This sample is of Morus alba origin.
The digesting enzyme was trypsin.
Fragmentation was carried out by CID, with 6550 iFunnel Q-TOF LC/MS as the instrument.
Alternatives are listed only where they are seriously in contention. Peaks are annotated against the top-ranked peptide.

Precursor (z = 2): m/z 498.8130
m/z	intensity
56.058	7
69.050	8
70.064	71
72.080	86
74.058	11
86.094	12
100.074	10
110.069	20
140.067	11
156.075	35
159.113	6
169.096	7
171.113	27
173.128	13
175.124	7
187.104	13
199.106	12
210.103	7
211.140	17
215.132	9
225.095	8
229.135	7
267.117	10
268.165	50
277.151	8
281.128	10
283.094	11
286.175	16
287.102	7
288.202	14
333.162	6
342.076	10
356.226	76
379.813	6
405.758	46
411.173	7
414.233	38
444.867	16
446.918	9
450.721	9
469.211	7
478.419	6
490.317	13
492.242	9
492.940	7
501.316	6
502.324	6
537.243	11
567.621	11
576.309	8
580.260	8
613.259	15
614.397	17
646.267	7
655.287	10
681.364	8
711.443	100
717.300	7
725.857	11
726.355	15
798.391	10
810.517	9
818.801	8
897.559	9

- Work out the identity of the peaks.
  * 70.06 = imm(P)
* 72.08 = imm(V)
* 86.09 = imm(L/I)
* 159.11 = a2
* 169.10 = b2-18
* 268.17 = b3-18
* 286.18 = b3
* 288.20 = y2
* 356.23 = y6^2+
* 405.76 = y7^2+
* 501.32 = y4
* 614.40 = y5
* 711.44 = y6
* 810.52 = y7
* 897.56 = y8

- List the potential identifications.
  1) VSVPLVNLR, probability 99%